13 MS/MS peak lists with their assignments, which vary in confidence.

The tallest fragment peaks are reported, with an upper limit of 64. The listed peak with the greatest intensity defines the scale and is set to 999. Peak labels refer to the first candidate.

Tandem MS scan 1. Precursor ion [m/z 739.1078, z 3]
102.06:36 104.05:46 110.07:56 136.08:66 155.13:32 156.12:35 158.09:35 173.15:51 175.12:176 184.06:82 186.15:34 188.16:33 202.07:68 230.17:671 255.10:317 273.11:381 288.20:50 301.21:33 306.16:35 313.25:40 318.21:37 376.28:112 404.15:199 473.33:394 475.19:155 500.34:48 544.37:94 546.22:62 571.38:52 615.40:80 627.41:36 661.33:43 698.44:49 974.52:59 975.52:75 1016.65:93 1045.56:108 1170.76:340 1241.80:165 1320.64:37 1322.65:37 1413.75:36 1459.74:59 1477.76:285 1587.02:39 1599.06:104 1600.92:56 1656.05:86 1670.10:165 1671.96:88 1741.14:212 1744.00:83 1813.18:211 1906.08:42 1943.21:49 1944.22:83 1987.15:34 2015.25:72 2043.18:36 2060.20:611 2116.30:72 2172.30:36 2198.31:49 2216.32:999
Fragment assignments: 376.28 [y1 +K[+229.1629]] | 473.33 [y2 +P] | 544.37 [y3 +A] | 615.40 [y4 +A] | 1170.76 [y7 +PTK[+229.1629]] | 1241.80 [y8 +A] | 974.52 [b7] | 1045.56 [b8 +A] | 1600.92 [b11 +PTK[+229.1629]] | 1671.96 [b12 +A] | 104.05 [Imm-M] | 230.17 [cleaved tag]
Ranked matches:
#1 [+229.1629]-TAMAAAK[+100.0160]APTK[+229.1629]AAPK[+229.1629] 35%

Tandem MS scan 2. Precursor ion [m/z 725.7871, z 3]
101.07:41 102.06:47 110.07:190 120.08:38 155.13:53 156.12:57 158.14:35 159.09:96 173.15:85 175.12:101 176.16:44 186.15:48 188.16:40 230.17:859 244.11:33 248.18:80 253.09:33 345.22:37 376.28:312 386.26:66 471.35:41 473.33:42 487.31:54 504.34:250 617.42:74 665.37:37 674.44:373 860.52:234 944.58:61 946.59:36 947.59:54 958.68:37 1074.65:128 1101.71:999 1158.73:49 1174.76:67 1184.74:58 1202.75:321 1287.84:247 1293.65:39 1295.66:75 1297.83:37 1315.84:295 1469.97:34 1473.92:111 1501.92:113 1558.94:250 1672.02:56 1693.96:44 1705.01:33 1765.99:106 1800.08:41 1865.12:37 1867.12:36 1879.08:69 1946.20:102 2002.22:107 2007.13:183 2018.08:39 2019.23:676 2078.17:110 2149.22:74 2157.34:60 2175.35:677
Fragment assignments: 376.28 [y1 +K[+229.1629]] | 504.34 [y2 +Q] | 617.42 [y3 +I] | 674.44 [y4 +G] | 860.52 [y5 +W] | 487.31 [y6^2 +L] | 1074.65 [y7 +T] | 1705.01 [y11] | 471.35 [b2 +LK[+229.1629]] | 1101.71 [b6] | 1202.75 [b7 +T] | 1315.84 [b8 +L] | 1501.92 [b9 +W] | 1558.94 [b10 +G] | 1672.02 [b11 +I] | 1800.08 [b12 +Q] | 665.37 [y10-H2O^2] | 1184.74 [b7-H2O] | 1297.83 [b8-H2O] | 1174.76 [a7] | 1287.84 [a8] | 1473.92 [a9] | 2175.35 [precursor] | 244.11 [internal-WG] | 101.07 [Imm-Q] | 159.09 [Imm-W] | 230.17 [cleaved tag]
Ranked matches:
#1 LK[+229.1629]K[+229.1629]SADTLWGIQK[+229.1629] 99%

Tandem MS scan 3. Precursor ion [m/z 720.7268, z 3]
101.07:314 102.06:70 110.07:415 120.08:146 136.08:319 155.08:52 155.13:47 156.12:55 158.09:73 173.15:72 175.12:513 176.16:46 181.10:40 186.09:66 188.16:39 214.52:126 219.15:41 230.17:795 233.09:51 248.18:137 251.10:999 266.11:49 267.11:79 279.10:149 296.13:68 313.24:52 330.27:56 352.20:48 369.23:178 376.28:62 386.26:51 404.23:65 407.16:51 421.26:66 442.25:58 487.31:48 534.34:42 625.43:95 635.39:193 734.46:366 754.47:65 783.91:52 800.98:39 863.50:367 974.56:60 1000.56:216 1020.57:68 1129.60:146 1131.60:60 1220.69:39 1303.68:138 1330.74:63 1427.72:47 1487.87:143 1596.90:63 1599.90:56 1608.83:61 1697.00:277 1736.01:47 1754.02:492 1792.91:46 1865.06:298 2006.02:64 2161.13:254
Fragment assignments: 175.12 [y1 +R] | 421.26 [y3 +FV] | 534.34 [y4 +I] | 635.39 [y5 +T] | 734.46 [y6 +V] | 863.50 [y7 +E] | 1000.56 [y8 +H] | 1129.60 [y9 +E] | 1697.00 [y12 +PLK[+229.1629]] | 1754.02 [y13 +G] | 279.10 [b2 +DY] | 407.16 [b3 +Q] | 158.09 [y1-NH3] | 404.23 [y3-NH3] | 1736.01 [y13-H2O] | 1865.06 [y14-NH3] | 1608.83 [b12-H2O] | 251.10 [a2] | 155.08 [internal-GP] | 186.09 [internal-QG] | 267.11 [internal-EH] | 487.31 [internal-K[+229.1629]E] | 625.43 [internal-GPLK[+229.1629]] | 101.07 [Imm-Q] | 102.06 [Imm-E] | 110.07 [Imm-H] | 120.08 [Imm-F] | 136.08 [Imm-Y] | 230.17 [cleaved tag]
Ranked matches:
#1 DYQGPLK[+229.1629]EHEVTIFVR 99%

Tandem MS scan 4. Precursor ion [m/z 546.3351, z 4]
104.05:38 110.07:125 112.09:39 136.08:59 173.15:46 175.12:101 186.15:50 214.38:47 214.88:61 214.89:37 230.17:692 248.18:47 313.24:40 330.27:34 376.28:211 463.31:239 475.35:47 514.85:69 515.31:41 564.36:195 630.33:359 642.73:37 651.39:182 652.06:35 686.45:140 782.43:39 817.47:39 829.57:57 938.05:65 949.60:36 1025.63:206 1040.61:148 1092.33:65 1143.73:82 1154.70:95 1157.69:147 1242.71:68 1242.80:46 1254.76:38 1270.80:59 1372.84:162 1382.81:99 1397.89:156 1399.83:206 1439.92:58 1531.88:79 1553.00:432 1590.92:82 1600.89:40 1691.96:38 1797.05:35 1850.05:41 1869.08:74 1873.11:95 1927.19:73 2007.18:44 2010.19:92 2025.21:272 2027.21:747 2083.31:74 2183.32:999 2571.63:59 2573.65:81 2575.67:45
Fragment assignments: 175.12 [y1 +R] | 686.45 [y4 +K[+229.1629]GP] | 1025.63 [y7 +PIE] | 1439.92 [y9 +GK[+229.1629]] | 1553.00 [y10 +I] | 515.31 [b2 +[+229.1629]-GK[+100.0160]] | 630.33 [b3 +D] | 1157.69 [b6 +IGK[+229.1629]] | 1254.76 [b7 +P] | 782.43 [b5-H2O] | 112.09 [Imm-R-NH3] | 230.17 [cleaved tag]
Ranked matches:
#1 [+229.1629]-GK[+100.0160]DIGK[+229.1629]PIEK[+229.1629]GPR 90%

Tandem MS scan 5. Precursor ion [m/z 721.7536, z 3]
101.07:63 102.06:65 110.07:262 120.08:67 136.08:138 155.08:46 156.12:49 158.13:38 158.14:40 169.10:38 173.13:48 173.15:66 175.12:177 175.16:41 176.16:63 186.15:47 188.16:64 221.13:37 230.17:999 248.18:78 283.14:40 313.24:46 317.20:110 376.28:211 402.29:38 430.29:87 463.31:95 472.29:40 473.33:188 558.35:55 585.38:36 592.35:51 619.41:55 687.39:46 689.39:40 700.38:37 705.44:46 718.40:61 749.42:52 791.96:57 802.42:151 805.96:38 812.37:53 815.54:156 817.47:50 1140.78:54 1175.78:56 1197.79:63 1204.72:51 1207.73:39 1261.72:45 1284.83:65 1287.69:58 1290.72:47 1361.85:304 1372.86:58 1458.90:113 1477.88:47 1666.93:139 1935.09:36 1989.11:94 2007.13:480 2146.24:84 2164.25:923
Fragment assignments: 376.28 [y1 +K[+229.1629]] | 463.31 [y2 +S] | 592.35 [y3 +E] | 705.44 [y4 +I] | 1175.78 [y6 +LK[+229.1629]] | 1361.85 [y8 +GE] | 317.20 [b1 +[+229.1629]-S] | 430.29 [b2 +I] | 558.35 [b3 +Q] | 687.39 [b4 +E] | 802.42 [b5 +N[+0.9840]] | 402.29 [a2] | 101.07 [Imm-Q] | 102.06 [Imm-E] | 230.17 [cleaved tag]
Ranked matches:
#1 [+229.1629]-SIQEN[+0.9840]GELK[+229.1629]IESK[+229.1629] 90%

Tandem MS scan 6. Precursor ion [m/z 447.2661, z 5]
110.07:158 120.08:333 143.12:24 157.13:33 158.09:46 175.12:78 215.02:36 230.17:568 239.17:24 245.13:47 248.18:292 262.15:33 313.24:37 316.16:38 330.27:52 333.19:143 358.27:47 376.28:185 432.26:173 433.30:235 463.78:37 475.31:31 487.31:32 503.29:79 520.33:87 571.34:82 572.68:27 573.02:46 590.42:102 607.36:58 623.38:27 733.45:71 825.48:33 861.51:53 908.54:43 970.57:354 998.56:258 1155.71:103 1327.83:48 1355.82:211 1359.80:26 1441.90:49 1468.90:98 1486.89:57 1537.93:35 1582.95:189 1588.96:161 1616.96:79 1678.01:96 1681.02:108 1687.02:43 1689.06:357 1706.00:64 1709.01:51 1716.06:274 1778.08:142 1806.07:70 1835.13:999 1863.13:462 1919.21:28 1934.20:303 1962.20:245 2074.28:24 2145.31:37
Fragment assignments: 175.12 [y1 +R] | 262.15 [y2 +S] | 333.19 [y3 +A] | 432.26 [y4 +V] | 503.29 [y5 +A] | 358.27 [b1 +[+229.1629]-K] | 733.45 [b4 +FLD] | 861.51 [b6 +AG] | 998.56 [b7 +H] | 1355.82 [b8 +K[+229.1629]] | 1468.90 [b9 +L] | 1582.95 [b10 +N] | 158.09 [y1-NH3] | 245.13 [y2-NH3] | 316.16 [y3-NH3] | 330.27 [a1] | 590.42 [a3] | 970.57 [a7] | 1327.83 [a8] | 623.38 [internal-AGHK[+229.1629]] | 110.07 [Imm-H] | 120.08 [Imm-F] | 230.17 [cleaved tag]
Ranked matches:
#1 [+229.1629]-KFLDAGHK[+229.1629]LNFAVASR 99%

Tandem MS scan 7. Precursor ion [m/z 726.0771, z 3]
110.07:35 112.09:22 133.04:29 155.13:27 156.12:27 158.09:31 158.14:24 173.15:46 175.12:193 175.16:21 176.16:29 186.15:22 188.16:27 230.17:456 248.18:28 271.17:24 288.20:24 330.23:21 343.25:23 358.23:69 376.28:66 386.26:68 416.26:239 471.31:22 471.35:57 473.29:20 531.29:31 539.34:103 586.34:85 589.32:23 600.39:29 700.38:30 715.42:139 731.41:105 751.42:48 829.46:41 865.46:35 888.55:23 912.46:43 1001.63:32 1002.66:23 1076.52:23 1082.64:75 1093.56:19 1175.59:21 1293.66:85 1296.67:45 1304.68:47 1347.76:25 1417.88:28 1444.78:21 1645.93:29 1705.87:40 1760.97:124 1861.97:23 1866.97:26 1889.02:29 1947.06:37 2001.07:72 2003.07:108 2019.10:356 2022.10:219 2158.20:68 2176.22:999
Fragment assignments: 175.12 [y1 +R] | 288.20 [y2 +L] | 416.26 [y3 +Q] | 531.29 [y4 +D] | 888.55 [y5 +K[+229.1629]] | 1001.63 [y6 +L] | 1347.76 [y9 +C[+57.0215]SV] | 731.41 [y10^2 +N] | 1705.87 [y12 +ED] | 471.35 [b2 +LK[+229.1629]] | 600.39 [b3 +E] | 715.42 [b4 +D] | 829.46 [b5 +N] | 1076.52 [b7 +C[+57.0215]S] | 1175.59 [b8 +V] | 1645.93 [b10 +LK[+229.1629]] | 1760.97 [b11 +D] | 1889.02 [b12 +Q] | 158.09 [y1-NH3] | 271.17 [y2-NH3] | 1444.78 [y10-NH3] | 2176.22 [precursor] | 112.09 [Imm-R-NH3] | 133.04 [Imm-C(cam)] | 230.17 [cleaved tag]
Ranked matches:
#1 LK[+229.1629]EDNC[+57.0215]SVLK[+229.1629]DQLR 99%

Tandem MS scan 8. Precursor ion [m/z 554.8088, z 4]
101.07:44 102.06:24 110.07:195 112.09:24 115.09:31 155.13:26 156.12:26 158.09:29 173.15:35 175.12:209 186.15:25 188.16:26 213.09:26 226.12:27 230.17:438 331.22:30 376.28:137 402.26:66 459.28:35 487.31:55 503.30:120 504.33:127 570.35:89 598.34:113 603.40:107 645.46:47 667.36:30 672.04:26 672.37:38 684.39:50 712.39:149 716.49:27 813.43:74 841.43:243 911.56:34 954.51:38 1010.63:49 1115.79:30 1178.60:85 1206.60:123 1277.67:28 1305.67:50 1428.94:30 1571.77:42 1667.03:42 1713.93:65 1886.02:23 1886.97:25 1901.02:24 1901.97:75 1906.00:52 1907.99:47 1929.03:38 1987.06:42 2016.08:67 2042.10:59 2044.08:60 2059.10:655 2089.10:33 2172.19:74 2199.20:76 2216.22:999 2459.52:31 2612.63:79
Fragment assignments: 175.12 [y1 +R] | 645.46 [y3 +K[+229.1629]L] | 911.56 [y5 +HE] | 1010.63 [y6 +V] | 1713.93 [y12] | 1886.02 [y14 +AT] | 331.22 [b1 +[+229.1629]-T] | 402.26 [b2 +A] | 503.30 [b3 +T] | 1206.60 [b9] | 1305.67 [b10 +V] | 1571.77 [b12 +HE] | 1929.03 [b13 +K[+229.1629]] | 2042.10 [b14 +L] | 158.09 [y1-NH3] | 672.37 [y9-NH3^2] | 1178.60 [a9] | 1277.67 [a10] | 1901.02 [a13] | 2216.22 [precursor] | 101.07 [Imm-Q] | 102.06 [Imm-E] | 110.07 [Imm-H] | 112.09 [Imm-R-NH3] | 230.17 [cleaved tag]
Ranked matches:
#1 [+229.1629]-TATPQQAQEVHEK[+229.1629]LR with a sodium ion in place of a proton (+21.982 Da); the site is not settled 90%

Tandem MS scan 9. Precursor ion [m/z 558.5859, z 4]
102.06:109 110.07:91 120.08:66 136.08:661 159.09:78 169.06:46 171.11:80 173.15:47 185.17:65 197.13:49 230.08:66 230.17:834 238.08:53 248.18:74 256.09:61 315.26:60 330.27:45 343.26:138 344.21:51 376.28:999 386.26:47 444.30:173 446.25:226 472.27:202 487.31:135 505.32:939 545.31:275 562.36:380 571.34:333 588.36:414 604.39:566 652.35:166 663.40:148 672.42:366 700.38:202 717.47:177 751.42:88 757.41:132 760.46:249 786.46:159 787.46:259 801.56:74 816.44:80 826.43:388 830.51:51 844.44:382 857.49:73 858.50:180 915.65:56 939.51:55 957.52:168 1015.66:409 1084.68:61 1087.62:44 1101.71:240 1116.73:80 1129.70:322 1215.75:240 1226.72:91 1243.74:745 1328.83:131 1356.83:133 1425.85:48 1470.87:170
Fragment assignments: 376.28 [y1 +K[+229.1629]] | 562.36 [y2 +W] | 663.40 [y3 +T] | 760.46 [y4 +P] | 446.25 [b2 +[+229.1629]-SE] | 545.31 [b3 +V] | 1015.66 [b5 +IK[+229.1629]] | 1129.70 [b6 +N] | 1243.74 [b7 +N] | 1356.83 [b8 +L] | 1470.87 [b9 +N] | 1226.72 [b7-NH3] | 1101.71 [a6] | 1215.75 [a7] | 1328.83 [a8] | 102.06 [Imm-E] | 159.09 [Imm-W] | 230.17 [cleaved tag]
Ranked matches:
#1 [+229.1629]-SEVIK[+229.1629]NNLNPTWK[+229.1629] at M+1 99%

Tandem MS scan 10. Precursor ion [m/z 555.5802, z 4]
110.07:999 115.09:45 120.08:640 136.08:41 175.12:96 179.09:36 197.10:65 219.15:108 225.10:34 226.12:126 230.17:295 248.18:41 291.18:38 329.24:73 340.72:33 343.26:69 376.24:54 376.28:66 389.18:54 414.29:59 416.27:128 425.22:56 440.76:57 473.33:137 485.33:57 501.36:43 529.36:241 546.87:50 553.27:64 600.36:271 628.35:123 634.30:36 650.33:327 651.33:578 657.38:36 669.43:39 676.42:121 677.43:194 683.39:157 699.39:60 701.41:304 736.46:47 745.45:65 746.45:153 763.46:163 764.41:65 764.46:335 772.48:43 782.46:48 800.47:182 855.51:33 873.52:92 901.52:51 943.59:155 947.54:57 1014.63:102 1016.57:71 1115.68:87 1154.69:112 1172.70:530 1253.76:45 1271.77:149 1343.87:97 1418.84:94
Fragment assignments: 376.28 [y1 +K[+229.1629]] | 473.33 [y2 +P] | 943.59 [y7] | 1014.63 [y8 +A] | 1115.68 [y9 +T] | 1172.70 [y10 +G] | 1271.77 [y11 +V] | 1418.84 [y12 +F] | 343.26 [b1 +[+229.1629]-L] | 414.29 [b2 +A] | 485.33 [b3 +A] | 600.36 [b4 +D] | 701.41 [b5 +T] | 800.47 [b6 +V] | 947.54 [b7 +F] | 669.43 [y4-NH3] | 1154.69 [y10-H2O] | 1253.76 [y11-H2O] | 683.39 [b5-H2O] | 782.46 [b6-H2O] | 772.48 [a6] | 120.08 [Imm-F] | 230.17 [cleaved tag]
Ranked matches:
#1 [+229.1629]-LAADTVFVGTAGTVGRPK[+229.1629] at M+1 99%

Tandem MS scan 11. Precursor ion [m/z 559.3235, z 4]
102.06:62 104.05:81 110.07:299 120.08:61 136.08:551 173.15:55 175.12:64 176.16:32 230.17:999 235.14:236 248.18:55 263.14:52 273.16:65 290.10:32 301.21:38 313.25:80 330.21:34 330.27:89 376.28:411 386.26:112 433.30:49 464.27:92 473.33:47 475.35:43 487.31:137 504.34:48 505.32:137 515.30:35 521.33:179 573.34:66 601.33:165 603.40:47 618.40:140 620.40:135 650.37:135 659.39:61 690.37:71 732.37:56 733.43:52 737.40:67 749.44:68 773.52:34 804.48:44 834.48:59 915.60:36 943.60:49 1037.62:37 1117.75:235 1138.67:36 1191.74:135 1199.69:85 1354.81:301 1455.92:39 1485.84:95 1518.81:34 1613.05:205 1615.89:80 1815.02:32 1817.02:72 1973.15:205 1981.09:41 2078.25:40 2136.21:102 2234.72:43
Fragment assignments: 376.28 [y1 +K[+229.1629]] | 505.32 [y2 +E] | 618.40 [y3 +L] | 733.43 [y4 +D] | 834.48 [y5 +T] | 1191.74 [y6 +K[+229.1629]] | 1354.81 [y7 +Y] | 1485.84 [y8 +M] | 263.14 [b2 +VY] | 620.40 [b3 +K[+229.1629]] | 749.44 [b4 +E] | 487.31 [y2-H2O] | 235.14 [a2] | 650.37 [internal-YK[+229.1629]E] | 737.40 [internal-YK[+229.1629]TD] | 102.06 [Imm-E] | 104.05 [Imm-M] | 136.08 [Imm-Y] | 230.17 [cleaved tag]
Ranked matches:
#1 VYK[+229.1629]EMYK[+229.1629]TDLEK[+229.1629] 99%

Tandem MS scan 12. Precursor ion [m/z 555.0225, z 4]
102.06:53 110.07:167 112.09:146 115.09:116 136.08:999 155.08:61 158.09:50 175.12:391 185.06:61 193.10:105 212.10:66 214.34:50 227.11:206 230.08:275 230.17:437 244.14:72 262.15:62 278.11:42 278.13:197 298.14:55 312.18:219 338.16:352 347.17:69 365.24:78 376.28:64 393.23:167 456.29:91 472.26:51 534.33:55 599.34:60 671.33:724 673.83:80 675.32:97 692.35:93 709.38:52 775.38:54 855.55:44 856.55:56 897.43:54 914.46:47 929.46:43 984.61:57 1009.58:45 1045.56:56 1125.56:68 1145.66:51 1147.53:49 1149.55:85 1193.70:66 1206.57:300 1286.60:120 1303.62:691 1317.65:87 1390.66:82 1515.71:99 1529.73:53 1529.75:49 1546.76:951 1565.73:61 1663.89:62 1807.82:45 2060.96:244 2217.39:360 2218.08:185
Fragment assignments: 175.12 [y1 +R] | 262.15 [y2 +S] | 709.38 [y6] | 929.46 [y8 +GY] | 1149.55 [y10 +GY] | 1206.57 [y11 +G] | 1303.62 [y12 +P] | 1546.76 [y14 +SR] | 393.23 [b1 +[+229.1629]-Y] | 671.33 [b3 +YD] | 914.46 [b5 +SR] | 1125.56 [b8 +PGG] | 1565.73 [b12] | 158.09 [y1-NH3] | 244.14 [y2-H2O] | 472.26 [y4-NH3] | 692.35 [y6-NH3] | 1286.60 [y12-NH3] | 1529.73 [y14-NH3] | 1807.82 [y16-NH3] | 897.43 [b5-NH3] | 365.24 [a1] | 155.08 [internal-PG] | 212.10 [internal-PGG] | 112.09 [Imm-R-NH3] | 136.08 [Imm-Y] | 230.17 [cleaved tag]
Ranked matches:
#1 [+229.1629]-YYDSRPGGYGYGYGR[+14.0157]SR 85%

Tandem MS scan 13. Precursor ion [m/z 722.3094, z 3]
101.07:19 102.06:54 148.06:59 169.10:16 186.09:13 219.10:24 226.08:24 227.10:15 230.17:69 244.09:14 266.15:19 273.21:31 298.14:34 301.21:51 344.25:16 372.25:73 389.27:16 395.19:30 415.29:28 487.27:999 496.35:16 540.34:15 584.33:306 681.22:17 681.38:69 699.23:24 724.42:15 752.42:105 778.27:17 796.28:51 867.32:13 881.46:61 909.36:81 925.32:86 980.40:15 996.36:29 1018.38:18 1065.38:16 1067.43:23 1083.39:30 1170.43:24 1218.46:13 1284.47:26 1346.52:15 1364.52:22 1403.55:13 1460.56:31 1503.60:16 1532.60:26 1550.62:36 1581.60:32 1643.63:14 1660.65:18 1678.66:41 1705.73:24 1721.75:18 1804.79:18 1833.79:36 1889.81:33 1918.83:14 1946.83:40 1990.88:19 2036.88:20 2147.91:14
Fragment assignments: 148.06 [y1 +E] | 219.10 [y2 +A] | 925.32 [y9] | 996.36 [y10 +A] | 1083.39 [y11 +S] | 1170.43 [y12 +S] | 1284.47 [y13 +N] | 1581.60 [y16 +PAE] | 1678.66 [y17 +P] | 301.21 [b1 +[+229.1629]-A] | 372.25 [b2 +A] | 487.27 [b3 +D] | 584.33 [b4 +P] | 681.38 [b5 +P] | 752.42 [b6 +A] | 881.46 [b7 +E] | 1889.81 [b17] | 1946.83 [b18 +G] | 1065.38 [y11-H2O] | 1660.65 [y17-H2O] | 273.21 [a1] | 344.25 [a2] | 724.42 [a6] | 1918.83 [a18] | 169.10 [internal-PA] | 186.09 [internal-QG] | 226.08 [internal-EN-H2O] | 244.09 [internal-EN] | 266.15 [internal-PPA] | 298.14 [internal-PAE] | 395.19 [internal-PPAE] | 101.07 [Imm-Q] | 102.06 [Imm-E] | 230.17 [cleaved tag]
Ranked matches:
#1 [+229.1629]-AADPPAENSSAPEAEQGGAE + a calcium ion in place of two protons (+37.947 Da) (site open) 90%

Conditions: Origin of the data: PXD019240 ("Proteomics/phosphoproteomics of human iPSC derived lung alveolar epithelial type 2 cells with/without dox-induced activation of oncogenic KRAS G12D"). organism=Homo sapiens. Enzyme: trypsin. Instrument | Q Exactive HF-X. Fragment peaks have been charge-reduced to 1+ wherever their charge could be determined.